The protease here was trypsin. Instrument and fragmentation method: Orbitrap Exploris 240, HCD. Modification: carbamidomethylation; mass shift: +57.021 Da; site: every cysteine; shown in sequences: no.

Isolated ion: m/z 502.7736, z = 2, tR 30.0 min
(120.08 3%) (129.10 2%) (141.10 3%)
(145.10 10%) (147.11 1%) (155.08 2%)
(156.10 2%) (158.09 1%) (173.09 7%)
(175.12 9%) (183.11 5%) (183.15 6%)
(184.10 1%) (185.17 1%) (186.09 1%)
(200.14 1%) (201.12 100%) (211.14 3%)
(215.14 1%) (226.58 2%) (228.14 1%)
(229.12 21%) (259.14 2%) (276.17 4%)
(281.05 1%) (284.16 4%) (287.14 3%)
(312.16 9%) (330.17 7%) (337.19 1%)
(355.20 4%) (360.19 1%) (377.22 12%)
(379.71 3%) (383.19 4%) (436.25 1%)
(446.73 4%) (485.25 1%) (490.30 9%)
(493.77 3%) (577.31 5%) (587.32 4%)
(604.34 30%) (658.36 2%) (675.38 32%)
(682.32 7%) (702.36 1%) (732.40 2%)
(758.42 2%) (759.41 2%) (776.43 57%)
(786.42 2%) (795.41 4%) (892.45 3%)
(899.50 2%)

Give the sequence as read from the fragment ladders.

The precursor ion at m/z 502.7736 carries charge 2+, so its neutral mass is 1003.533 Da.

y series from the C-terminal end, starting value H2O + H+ (19.018):
y1 175.12: +156.10 = R
y2 276.17: +101.05 = T
y3 377.22: +101.05 = T
y4 490.30: +113.08 = L/I
y5 604.34: +114.04 = N
y6 675.38: +71.04 = A
y7 776.43: +101.05 = T
What remains between the final y ion and the whole peptide (MH+)? 228.11 = a gap consistent with D + L/I, or E + V, or M + P

b ladder, read from the N-terminal end, beginning with a proton (1.007):
b2 229.12: +228.11 = a gap consistent with D + L/I, or E + V, or M + P
b3 330.17: +101.05 = T

Putting the steps together: [228.11 Da]TANLTTR. This is not a full sequence. Read L as L or I.

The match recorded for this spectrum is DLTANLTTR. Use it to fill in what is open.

228.11: DL, 228.111 by calculation
Total: 1003.530 Da calculated, 1003.533 Da from the precursor.

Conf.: near certain, 99%
Interpreted peaks: [(175.12, "y1"), (276.17, "y2"), (377.22, "y3"), (490.30, "y4"), (604.34, "y5"), (675.38, "y6"), (776.43, "y7"), (229.12, "b2"), (330.17, "b3"), (158.09, "y1-NH3"), (259.14, "y2-NH3"), (360.19, "y3-NH3"), (587.32, "y5-NH3"), (658.36, "y6-NH3"), (758.42, "y7-H2O"), (759.41, "y7-NH3"), (379.71, "y7-H2O++"), (436.25, "y8-H2O++"), (312.16, "b3-H2O"), (383.19, "b4-H2O"), (201.12, "a2"), (493.77, "parent-H2O++"), (145.10, "int(TA-CO)"), (155.08, "int(TA-H2O)"), (173.09, "int(TA)"), (186.09, "int(AN)"), (200.14, "int(NL-CO)"), (215.14, "int(LT)"), (228.14, "int(NL)"), (287.14, "int(TAN)")]